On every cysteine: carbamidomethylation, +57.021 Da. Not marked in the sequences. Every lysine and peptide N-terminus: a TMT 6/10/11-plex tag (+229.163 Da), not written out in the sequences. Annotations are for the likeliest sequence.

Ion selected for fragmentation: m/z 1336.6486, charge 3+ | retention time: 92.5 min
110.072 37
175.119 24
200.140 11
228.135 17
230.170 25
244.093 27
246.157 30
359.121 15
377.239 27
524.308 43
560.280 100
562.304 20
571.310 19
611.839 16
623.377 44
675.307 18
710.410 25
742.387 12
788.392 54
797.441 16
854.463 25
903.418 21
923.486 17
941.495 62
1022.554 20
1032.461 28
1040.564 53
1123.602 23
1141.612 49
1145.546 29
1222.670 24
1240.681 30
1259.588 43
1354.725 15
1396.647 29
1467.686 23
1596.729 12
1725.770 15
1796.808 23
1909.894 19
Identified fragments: 560.280 -> y5, 941.495 -> b7, 788.392 -> y7, 1040.564 -> b8, 1141.612 -> b9, 623.377 -> b3, 1259.588 -> y11, 524.308 -> b2, 110.072 -> immonium H, 246.157 -> y2, 1240.681 -> b10, 1396.647 -> y12, 1145.546 -> y10, 1032.461 -> y9, 377.239 -> b1, 244.093 -> int. NE, 854.463 -> b6, 710.410 -> b4, 230.170 -> cleaved tag, 175.119 -> y1, 1222.670 -> b10-H2O, 1123.602 -> b9-H2O, 1796.808 -> y16, 1467.686 -> y13, 903.418 -> y8, 1022.554 -> b8-H2O, 1909.894 -> y17, 675.307 -> y6, 923.486 -> b7-H2O, 228.135 -> int. VQ, 797.441 -> b5, 1725.770 -> y15, 1354.725 -> b11, 359.121 -> int. NED, 1596.729 -> y14, 200.140 -> int. VQ-CO
Best match: FFVSSGSVTVNEDSSVQVLAEEAHNIEDIDANEAR [99%]
Error: +0.1 ppm | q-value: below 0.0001 | From protein: ATP synthase F(1) complex subunit delta, mitochondrial (ATPsyndelta, Q9W2X6) | Protein positions: 86-120 | Taxon: Drosophila melanogaster

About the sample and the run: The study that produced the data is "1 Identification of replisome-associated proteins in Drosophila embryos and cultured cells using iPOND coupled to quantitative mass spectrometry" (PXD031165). The sample is from Drosophila melanogaster. Protease for the digest: trypsin. Fragmentation = HCD.